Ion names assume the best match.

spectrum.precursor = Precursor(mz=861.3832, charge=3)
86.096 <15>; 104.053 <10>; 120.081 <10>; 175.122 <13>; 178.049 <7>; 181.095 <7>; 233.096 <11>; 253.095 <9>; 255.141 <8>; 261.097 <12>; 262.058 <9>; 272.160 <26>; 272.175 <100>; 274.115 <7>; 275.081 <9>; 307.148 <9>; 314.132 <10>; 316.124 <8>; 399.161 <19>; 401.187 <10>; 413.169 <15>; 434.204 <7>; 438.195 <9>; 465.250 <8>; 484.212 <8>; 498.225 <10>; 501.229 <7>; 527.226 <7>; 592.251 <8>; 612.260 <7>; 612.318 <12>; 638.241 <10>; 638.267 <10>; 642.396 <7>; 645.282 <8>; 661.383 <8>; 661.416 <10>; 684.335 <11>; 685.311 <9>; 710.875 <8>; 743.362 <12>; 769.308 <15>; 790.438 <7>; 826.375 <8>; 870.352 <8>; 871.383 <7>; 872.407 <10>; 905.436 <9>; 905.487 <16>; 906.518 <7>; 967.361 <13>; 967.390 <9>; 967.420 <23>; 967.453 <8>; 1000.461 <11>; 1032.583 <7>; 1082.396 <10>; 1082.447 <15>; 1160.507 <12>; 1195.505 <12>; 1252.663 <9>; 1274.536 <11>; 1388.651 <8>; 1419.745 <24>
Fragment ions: y2 (307.148); y3 (438.195); y5 (638.267); y6 (769.308); y7 (870.352); y8 (967.390); y8^2+ (484.212); y9 (1082.447); y10 (1195.505); b4 (465.250); b5 (612.318); b6 (743.362); b8 (1000.461); b9 (1160.507); b10 (1274.536); b11-H2O^2+ (685.311); DPT internal (314.132); PTMA internal (401.187); L/I immonium (86.096); M immonium (104.053); F immonium (120.081)
Suggested sequence: LVDHFMQEC(+57.02)NLLDPTMAEMC(+57.02)K - almost certain
Formula: C108H172N28O35S5; Theoretical neutral mass: 2581.1143 Da; Intensity explained: 29%; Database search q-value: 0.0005; Neutral mass: 2581.128 Da; Stretches of unproven order: L1-H4, Q7-E8, A17-E18, C20-K21

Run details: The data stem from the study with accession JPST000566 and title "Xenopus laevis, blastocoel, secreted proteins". The analysed material came from Xenopus laevis. Digest: trypsin.